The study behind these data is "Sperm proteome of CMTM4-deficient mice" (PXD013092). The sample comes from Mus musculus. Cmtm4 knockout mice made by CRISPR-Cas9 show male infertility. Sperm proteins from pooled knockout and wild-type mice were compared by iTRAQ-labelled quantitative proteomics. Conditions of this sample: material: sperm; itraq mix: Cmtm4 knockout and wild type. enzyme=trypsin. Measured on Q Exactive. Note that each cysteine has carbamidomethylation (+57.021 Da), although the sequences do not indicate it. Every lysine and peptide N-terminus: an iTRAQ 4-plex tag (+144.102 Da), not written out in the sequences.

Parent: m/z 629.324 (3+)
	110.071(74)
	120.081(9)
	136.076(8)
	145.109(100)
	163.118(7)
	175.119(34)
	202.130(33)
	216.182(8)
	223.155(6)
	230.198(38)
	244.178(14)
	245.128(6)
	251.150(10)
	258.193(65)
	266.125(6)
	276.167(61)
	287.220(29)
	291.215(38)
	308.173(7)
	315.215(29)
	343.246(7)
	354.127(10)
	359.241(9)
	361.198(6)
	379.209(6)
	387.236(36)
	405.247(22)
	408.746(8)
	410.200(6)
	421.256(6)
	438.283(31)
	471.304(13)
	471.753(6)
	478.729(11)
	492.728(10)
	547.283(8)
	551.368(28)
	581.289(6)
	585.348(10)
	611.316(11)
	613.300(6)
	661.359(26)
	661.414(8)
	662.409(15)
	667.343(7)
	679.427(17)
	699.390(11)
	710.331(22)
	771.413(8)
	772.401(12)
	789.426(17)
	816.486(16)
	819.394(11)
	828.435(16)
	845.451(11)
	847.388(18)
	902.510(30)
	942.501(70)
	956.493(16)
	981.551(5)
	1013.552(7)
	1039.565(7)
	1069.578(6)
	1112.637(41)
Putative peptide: YICEHHLQPFLER
Certainty: 99%
Elemental formula: C83[13C]3H128N23[15N]O22S
Calculated monoisotopic mass: 1884.9427 Da
Bonds covered: 9 of 12
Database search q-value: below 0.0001
Stretches of unproven order: P9-E12
Ions assigned: 145.109 is whole tag; 110.071 is immonium H; 175.119 is y_1; 902.510 is y_7; 710.331 is b_4; 847.388 is b_5; 789.426 is y_6; 772.401 is y_6-17; 819.394 is a_5; 492.728 is b_6^2; 120.081 is immonium F; 547.283 is y_4-17; 136.076 is immonium Y; 771.413 is y_6-18; 1039.565 is y_8; 308.173 is b_1; 581.289 is b_3; 379.209 is HLQ internal; 613.300 is b_8^2; 421.256 is b_2